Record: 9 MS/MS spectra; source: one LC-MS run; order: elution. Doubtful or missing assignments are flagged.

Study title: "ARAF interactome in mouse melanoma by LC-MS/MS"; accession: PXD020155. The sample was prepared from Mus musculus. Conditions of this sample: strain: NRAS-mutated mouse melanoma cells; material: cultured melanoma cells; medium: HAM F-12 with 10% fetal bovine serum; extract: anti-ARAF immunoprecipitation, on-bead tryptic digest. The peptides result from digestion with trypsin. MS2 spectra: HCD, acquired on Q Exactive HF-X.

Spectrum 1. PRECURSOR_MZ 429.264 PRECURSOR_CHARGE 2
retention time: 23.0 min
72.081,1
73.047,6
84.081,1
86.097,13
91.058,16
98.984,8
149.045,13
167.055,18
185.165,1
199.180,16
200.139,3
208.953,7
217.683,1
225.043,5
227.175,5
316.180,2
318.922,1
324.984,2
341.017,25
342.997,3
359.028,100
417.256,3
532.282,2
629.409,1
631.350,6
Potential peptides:
* LIVDGRGK | 90%
Annotation: 417.26 = y4, 532.28 = y5, 631.35 = y6, 316.18 = y6^2, 227.18 = b2, 199.18 = a2, 72.08 = Imm-V, 84.08 = Imm-K-NH3, 86.10 = Imm-L/I

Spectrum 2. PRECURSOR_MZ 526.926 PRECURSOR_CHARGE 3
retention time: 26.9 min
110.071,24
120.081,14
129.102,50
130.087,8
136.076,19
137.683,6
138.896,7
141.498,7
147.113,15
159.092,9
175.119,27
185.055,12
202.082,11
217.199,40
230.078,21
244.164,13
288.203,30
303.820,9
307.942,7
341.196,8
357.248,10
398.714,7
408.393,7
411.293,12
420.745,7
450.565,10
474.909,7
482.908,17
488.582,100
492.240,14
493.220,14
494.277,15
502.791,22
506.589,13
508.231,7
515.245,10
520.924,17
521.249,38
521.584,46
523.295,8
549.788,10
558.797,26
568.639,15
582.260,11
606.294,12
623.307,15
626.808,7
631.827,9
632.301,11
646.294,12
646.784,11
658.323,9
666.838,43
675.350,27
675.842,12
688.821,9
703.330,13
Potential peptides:
* DNSEEFRQRELR | 90%
Annotation: 175.12 = y1, 288.20 = y2, 502.79 = y7^2, 675.35 = y10^2, 488.58 = y11^3, 230.08 = b2, 420.75 = y6-NH3^2, 494.28 = y7-NH3^2, 558.80 = y8-NH3^2, 666.84 = y10-NH3^2, 202.08 = a2, 520.92 = p-H2O^3, 521.25 = p-NH3^3, 120.08 = Imm-F, 521.58 = p-NH3^3+i

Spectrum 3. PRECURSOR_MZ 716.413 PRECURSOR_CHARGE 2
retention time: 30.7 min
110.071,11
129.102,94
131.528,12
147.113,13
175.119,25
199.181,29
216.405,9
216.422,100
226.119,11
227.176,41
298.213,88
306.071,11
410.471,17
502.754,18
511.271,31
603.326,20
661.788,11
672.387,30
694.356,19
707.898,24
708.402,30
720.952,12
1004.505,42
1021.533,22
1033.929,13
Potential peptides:
* IIALPHDNRQVR | 90%
Annotation: 175.12 = y1, 672.39 = y5, 1021.53 = y8, 511.27 = y8^2, 603.33 = y10^2, 227.18 = b2, 298.21 = b3, 1004.51 = y8-NH3, 502.75 = y8-NH3^2, 199.18 = a2, 707.90 = p-NH3^2, 110.07 = Imm-H, 708.40 = p-NH3^2+i

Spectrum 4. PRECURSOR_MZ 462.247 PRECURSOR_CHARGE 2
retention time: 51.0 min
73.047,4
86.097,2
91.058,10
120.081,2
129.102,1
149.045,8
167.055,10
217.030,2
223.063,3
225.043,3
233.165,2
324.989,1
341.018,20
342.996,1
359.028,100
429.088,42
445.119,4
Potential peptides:
* FLFHGFR | 60%
Annotation: 233.17 = a2, 86.10 = Imm-L/I, 120.08 = Imm-F

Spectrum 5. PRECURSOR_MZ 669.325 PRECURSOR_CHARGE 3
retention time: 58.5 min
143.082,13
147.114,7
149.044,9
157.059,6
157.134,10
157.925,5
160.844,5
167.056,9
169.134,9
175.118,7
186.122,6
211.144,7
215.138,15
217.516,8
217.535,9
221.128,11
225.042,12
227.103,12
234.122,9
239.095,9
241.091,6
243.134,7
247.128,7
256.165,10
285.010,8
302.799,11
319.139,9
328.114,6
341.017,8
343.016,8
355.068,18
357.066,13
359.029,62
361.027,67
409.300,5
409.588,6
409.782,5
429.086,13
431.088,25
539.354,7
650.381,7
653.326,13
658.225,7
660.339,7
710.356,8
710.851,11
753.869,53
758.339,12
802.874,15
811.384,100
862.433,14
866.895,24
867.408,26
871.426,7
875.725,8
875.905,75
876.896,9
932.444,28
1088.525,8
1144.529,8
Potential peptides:
* AALEDSNGSSELQEIMRR | 90%
Annotation: 175.12 = y1, 653.33 = y11^2, 710.36 = y12^2, 753.87 = y13^2, 811.38 = y14^2, 875.91 = y15^2, 932.44 = y16^2, 143.08 = b2, 256.17 = b3, 758.34 = b8, 802.87 = y14-NH3^2, 866.90 = y15-H2O^2, 215.14 = int LE-CO, 243.13 = int LE, 710.85 = y12^2+i

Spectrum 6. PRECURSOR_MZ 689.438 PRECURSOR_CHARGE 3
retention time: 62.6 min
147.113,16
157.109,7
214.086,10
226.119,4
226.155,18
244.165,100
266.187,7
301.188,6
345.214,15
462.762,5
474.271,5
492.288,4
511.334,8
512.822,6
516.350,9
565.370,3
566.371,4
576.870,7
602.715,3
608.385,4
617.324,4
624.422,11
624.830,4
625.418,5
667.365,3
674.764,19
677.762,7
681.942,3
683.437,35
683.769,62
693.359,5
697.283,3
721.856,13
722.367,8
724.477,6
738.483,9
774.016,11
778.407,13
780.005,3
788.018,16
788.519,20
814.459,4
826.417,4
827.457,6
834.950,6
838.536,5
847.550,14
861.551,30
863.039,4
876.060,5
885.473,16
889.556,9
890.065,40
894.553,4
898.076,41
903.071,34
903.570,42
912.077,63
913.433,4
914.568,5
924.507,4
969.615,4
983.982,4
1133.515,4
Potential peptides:
* RQILLPFRKPLIVFTPK | 99%
Annotation: 147.11 = y1, 244.17 = y2, 345.21 = y3, 492.29 = y4, 914.57 = y8, 511.33 = b4, 624.42 = b5, 512.82 = b8^2, 576.87 = b9^2, 681.94 = b11^2, 738.48 = b12^2, 788.02 = b13^2, 861.55 = b14^2, 912.08 = b15^2, 226.16 = y2-H2O, 474.27 = y4-H2O, 903.07 = b15-H2O^2, 903.57 = b15-NH3^2, 683.44 = p-H2O^3, 683.77 = p-NH3^3, 788.52 = b13^2+i

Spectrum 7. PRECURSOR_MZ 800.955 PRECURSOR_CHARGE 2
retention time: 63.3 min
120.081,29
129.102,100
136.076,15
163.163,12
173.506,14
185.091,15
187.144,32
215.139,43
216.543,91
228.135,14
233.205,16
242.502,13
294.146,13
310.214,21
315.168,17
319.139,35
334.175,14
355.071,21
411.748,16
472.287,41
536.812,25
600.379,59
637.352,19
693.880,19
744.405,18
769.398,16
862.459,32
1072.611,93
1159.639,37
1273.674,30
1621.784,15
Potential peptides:
* LTLNSPIFDKPLSR | 99%
Annotation: 472.29 = y4, 600.38 = y5, 862.46 = y7, 1072.61 = y9, 536.81 = y9^2, 1159.64 = y10, 1273.67 = y11, 637.35 = y11^2, 693.88 = y12^2, 744.41 = y13^2, 215.14 = b2, 310.21 = b3-H2O, 187.14 = a2, 185.09 = int SP, 228.14 = int LN, 120.08 = Imm-F

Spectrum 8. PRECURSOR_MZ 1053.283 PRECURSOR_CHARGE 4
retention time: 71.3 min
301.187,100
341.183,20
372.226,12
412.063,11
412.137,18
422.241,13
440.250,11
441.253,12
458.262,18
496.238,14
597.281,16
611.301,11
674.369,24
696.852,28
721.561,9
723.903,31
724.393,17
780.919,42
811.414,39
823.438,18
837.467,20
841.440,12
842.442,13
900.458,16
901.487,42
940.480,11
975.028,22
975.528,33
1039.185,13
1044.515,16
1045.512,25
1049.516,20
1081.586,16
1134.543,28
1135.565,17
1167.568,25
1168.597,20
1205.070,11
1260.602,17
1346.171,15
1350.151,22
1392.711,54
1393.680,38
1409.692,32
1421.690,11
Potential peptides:
* GAVITQIRLEHEVNIQFPDKDDGNQPQDQITITGYEK | 90%
Annotation: 496.24 = y4, 597.28 = y5, 811.41 = y7, 1167.57 = y10, 1392.71 = y12, 696.85 = y12^2, 1205.07 = y21^2, 674.37 = b12^2, 723.90 = b13^2, 780.92 = b14^2, 837.47 = b15^2, 901.49 = b16^2, 975.03 = b17^2, 1409.69 = b25^2, 1260.60 = y22-NH3^2, 975.53 = b17^2+i

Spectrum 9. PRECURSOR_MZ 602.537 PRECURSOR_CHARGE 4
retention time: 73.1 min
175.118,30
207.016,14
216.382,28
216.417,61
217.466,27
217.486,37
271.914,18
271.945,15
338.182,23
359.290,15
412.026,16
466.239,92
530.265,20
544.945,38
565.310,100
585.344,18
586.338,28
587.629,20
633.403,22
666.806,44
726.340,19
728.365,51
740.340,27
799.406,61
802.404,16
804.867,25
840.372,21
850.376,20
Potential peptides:
* SFHTFSFGGHLNFEAYVQYR | 90%
Annotation: 175.12 = y1, 338.18 = y2, 466.24 = y3, 565.31 = y4, 728.37 = y5, 799.41 = y6, 666.81 = b12^2, 740.34 = b13^2, 804.87 = b14^2, 840.37 = b15^2